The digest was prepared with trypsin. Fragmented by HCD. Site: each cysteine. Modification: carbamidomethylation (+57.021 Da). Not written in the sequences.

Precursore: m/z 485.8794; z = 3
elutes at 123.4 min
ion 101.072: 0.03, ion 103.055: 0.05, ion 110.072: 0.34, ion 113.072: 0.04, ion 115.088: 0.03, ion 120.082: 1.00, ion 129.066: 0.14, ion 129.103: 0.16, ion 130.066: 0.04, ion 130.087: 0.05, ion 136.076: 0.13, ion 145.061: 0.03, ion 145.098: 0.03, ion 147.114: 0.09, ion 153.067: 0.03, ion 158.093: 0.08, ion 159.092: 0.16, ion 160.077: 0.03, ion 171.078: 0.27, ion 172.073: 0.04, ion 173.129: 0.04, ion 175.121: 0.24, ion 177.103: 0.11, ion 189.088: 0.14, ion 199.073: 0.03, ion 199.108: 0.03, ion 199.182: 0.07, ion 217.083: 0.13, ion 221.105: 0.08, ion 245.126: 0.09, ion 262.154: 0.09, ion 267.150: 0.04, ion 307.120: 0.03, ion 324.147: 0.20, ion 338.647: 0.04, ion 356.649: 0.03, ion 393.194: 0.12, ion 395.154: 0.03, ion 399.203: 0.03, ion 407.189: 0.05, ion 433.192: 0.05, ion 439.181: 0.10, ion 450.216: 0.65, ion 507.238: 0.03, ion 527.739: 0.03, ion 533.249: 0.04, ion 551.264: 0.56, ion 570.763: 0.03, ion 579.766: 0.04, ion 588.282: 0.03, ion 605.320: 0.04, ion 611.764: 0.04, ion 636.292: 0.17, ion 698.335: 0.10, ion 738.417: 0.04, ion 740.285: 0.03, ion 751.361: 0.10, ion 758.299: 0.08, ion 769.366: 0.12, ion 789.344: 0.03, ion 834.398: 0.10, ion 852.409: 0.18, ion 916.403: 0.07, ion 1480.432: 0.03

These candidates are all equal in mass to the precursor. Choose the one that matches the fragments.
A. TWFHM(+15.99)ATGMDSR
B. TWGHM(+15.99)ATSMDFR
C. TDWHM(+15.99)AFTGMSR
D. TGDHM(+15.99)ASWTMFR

C fits best.

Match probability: 99%
Peak identities: [(110.072, "imm. H"), (120.082, "imm. F"), (158.093, "y1-NH3"), (159.092, "imm. W"), (175.121, "y1"), (189.088, "a2"), (199.073, "b2-H2O"), (217.083, "b2"), (245.126, "y2-NH3"), (262.154, "y2"), (324.147, "internal WH"), (393.194, "y3"), (433.192, "y4-NH3"), (450.216, "y4"), (533.249, "y5-H2O"), (551.264, "y5"), (611.764, "y10-NH3++"), (698.335, "y6"), (740.285, "b6-H2O"), (751.361, "y7-H2O"), (758.299, "b6"), (769.366, "y7"), (852.409, "y8-CH4SO"), (916.403, "y8")]